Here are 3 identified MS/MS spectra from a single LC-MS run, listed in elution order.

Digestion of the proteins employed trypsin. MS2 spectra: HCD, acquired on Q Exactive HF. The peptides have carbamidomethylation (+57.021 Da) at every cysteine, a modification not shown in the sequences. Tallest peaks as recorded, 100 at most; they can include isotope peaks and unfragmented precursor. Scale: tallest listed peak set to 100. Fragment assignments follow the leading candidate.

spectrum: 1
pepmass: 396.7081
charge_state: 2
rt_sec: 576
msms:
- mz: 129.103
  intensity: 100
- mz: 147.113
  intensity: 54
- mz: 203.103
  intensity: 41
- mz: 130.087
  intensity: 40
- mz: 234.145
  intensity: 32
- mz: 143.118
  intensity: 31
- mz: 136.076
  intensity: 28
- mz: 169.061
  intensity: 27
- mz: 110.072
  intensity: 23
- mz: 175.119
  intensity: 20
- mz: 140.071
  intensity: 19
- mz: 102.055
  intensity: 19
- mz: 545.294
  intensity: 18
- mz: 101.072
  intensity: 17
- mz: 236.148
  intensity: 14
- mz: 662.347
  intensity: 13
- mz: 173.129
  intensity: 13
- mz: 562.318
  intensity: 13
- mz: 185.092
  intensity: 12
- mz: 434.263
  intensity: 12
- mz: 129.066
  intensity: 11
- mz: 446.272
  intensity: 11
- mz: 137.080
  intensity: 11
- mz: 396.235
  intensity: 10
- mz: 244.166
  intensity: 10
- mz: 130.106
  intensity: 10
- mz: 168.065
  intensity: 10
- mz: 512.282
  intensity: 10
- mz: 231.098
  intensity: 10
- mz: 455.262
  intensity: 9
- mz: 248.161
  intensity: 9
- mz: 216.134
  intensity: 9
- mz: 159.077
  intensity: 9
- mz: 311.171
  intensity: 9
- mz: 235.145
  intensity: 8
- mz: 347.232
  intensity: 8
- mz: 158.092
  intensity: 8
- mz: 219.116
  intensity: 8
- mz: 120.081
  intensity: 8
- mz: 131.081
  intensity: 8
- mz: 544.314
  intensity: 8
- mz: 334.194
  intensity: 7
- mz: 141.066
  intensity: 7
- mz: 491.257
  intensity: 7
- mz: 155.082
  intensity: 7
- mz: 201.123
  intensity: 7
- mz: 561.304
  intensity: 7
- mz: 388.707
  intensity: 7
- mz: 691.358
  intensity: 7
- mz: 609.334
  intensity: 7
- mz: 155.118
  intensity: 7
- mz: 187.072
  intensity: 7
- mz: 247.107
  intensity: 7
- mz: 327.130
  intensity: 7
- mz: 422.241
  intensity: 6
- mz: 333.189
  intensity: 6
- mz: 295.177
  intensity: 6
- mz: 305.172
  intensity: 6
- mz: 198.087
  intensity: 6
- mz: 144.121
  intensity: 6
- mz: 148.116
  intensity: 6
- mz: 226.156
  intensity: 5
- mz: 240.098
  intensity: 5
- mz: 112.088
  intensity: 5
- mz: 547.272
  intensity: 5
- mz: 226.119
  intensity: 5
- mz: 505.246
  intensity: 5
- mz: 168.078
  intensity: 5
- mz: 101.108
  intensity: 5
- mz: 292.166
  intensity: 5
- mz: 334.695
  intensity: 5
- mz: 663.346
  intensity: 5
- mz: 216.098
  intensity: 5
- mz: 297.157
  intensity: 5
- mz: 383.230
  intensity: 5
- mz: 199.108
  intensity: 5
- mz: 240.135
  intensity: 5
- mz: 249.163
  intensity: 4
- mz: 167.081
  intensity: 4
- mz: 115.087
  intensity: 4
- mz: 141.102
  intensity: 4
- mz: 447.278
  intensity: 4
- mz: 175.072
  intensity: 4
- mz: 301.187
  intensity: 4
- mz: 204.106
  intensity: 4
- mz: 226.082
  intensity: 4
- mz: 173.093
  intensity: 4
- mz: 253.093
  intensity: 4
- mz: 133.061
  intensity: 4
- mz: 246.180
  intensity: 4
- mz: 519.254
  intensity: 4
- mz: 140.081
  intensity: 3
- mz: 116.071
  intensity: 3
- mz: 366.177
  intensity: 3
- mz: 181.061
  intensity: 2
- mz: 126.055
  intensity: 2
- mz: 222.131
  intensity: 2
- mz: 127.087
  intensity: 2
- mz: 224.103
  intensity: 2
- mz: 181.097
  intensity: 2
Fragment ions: 147.113 -> y1 +K, 234.145 -> y2 +S, 347.232 -> y3 +L, 434.263 -> y4 +S, 562.318 -> y5 +Q, 691.358 -> y6 +E, 231.098 -> b2 +TE, 129.103 -> y1-H2O, 130.087 -> y1-NH3, 216.134 -> y2-H2O, 544.314 -> y5-H2O, 545.294 -> y5-NH3, 203.103 -> a2, 101.072 -> imm. Q, 101.108 -> imm. K, 102.055 -> imm. E, 130.106 -> y1-H2O isotope, 148.116 -> y1 isotope, 204.106 -> a2 isotope
Match: TEQSLSK
Certainty: 99%
PTMs: none
Molecular formula: C32H57N9O14
Precursor error: -1.1 ppm

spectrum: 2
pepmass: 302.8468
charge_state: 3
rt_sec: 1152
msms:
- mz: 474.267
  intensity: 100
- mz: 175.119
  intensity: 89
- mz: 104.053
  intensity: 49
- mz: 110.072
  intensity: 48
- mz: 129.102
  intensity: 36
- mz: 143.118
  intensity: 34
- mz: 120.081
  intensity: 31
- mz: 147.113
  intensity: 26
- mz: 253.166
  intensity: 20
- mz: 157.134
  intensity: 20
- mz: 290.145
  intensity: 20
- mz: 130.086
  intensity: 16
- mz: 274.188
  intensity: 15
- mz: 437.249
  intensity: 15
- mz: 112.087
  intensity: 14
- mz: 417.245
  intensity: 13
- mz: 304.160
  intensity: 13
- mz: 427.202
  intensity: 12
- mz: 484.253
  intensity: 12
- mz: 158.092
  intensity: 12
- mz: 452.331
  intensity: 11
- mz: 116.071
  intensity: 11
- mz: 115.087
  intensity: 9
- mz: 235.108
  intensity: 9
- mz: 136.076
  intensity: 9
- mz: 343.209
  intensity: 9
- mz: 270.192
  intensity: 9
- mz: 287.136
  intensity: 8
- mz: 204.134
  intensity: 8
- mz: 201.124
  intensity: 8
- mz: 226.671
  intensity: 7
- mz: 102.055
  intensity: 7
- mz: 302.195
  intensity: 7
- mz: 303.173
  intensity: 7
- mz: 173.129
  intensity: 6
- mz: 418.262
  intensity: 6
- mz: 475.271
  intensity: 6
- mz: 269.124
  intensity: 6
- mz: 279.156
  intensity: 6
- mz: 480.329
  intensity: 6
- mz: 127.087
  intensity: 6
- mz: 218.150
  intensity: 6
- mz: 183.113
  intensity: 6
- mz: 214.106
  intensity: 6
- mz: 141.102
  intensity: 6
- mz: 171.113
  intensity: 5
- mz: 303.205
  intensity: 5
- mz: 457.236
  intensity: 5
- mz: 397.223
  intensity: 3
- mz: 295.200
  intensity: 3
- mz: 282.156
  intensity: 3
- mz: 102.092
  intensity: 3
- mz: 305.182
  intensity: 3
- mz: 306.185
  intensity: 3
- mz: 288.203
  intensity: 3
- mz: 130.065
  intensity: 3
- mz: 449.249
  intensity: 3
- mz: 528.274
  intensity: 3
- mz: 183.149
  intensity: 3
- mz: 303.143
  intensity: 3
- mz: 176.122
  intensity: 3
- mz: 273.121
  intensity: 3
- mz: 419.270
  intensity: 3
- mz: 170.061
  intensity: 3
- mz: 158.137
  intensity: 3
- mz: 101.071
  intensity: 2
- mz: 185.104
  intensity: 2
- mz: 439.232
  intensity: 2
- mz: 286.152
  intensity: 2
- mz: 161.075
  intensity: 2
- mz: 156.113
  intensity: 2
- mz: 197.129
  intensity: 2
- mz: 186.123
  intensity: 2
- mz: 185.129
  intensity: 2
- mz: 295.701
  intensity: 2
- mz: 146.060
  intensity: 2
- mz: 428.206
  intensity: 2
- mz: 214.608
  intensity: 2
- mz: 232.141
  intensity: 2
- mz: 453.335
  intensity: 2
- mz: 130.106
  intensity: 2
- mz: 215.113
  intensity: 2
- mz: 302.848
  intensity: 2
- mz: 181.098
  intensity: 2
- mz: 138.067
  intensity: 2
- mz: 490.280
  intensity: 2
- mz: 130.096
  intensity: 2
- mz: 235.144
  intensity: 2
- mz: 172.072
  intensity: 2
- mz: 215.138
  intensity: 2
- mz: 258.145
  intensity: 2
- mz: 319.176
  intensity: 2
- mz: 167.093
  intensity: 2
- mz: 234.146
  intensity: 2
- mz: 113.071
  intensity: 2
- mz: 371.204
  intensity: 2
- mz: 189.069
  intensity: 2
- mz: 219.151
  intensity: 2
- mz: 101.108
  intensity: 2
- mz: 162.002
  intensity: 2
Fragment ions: 175.119 -> y1 +R, 290.145 -> y2 +D, 427.202 -> y3 +H, 214.106 -> y3^2+, 319.176 -> y5^2+ +PL, 397.223 -> y6^2+ +R, 270.192 -> b2 +LR, 480.329 -> b4 +PL, 158.092 -> y1-NH3, 273.121 -> y2-NH3, 253.166 -> b2-NH3, 127.087 -> b2-NH3^2+, 452.331 -> a4, 302.848 -> precursor^3+, 110.072 -> imm. H, 112.087 -> imm. R-NH3, 176.122 -> y1 isotope, 214.608 -> y3^2+ isotope, 428.206 -> y3 isotope, 453.335 -> a4 isotope
Match: LRPLHDR
Certainty: 95%
PTMs: none
Molecular formula: C39H67N15O10
Precursor error: -1.1 ppm

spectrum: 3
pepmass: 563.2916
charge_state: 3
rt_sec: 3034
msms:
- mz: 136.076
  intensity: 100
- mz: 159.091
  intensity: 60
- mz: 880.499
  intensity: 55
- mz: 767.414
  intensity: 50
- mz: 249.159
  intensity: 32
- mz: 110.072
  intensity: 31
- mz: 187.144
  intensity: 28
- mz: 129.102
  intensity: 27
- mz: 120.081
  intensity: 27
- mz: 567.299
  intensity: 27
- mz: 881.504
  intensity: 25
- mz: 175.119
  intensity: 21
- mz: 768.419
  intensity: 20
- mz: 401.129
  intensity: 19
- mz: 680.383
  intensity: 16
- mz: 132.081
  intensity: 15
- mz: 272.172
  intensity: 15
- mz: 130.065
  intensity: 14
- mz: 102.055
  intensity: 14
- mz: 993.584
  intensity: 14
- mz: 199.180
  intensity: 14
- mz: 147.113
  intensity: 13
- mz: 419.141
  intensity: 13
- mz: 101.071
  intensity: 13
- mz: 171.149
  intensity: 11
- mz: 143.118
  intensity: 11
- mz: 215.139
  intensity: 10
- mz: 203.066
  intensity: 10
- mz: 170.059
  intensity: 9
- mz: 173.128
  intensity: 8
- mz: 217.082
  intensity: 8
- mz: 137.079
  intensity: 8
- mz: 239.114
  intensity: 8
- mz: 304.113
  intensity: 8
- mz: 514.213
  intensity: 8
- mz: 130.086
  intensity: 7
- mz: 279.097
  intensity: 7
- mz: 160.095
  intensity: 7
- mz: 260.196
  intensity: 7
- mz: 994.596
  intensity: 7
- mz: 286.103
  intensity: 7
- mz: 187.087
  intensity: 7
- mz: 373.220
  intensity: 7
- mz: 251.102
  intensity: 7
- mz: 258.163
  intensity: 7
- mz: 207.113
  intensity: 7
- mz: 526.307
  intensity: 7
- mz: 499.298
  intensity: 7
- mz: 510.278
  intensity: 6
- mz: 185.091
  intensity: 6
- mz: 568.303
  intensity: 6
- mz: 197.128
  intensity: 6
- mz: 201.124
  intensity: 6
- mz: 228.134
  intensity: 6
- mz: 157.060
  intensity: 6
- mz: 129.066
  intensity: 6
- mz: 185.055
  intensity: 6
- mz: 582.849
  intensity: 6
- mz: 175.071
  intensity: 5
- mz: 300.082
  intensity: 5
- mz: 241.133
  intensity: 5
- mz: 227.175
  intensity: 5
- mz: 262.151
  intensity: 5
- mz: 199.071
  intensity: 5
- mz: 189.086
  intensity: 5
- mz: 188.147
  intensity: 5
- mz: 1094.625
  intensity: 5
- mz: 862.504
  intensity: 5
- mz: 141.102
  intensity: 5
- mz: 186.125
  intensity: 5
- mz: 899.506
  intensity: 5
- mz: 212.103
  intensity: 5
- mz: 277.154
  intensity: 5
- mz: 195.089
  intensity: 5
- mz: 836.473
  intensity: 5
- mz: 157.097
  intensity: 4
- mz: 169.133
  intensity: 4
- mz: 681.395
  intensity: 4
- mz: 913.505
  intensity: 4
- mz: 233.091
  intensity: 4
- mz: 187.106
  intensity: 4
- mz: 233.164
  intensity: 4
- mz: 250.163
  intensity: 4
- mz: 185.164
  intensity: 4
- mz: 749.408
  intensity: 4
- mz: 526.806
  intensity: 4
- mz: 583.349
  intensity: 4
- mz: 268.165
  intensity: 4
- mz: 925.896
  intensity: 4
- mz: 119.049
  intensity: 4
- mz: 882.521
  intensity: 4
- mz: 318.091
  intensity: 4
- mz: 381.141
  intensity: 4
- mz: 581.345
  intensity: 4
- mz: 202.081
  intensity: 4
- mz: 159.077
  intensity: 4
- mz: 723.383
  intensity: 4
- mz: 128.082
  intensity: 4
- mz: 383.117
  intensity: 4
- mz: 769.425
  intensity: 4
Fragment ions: 175.119 -> y1 +R, 272.172 -> y2 +P, 373.220 -> y3 +T, 510.278 -> y4 +H, 567.299 -> y5 +G, 680.383 -> y6 +L, 767.414 -> y7 +S, 880.499 -> y8 +L, 993.584 -> y9 +I, 1094.625 -> y10 +T, 277.154 -> b2 +IY, 749.408 -> y7-H2O, 249.159 -> a2, 286.103 -> int. SDT-H2O, 300.082 -> int. DSD-H2O, 304.113 -> int. SDT, 318.091 -> int. DSD, 419.141 -> int. DSDT, 110.072 -> imm. H, 136.076 -> imm. Y, 137.079 -> imm. Y isotope, 250.163 -> a2 isotope, 568.303 -> y5 isotope, 768.419 -> y7 isotope, 769.425 -> y7 2nd isotope, 881.504 -> y8 isotope, 994.596 -> y9 isotope
Match: IYDSDTILSLGHTPR
Certainty: 99%
PTMs: none
Molecular formula: C74H118N20O25
Precursor error: -2.8 ppm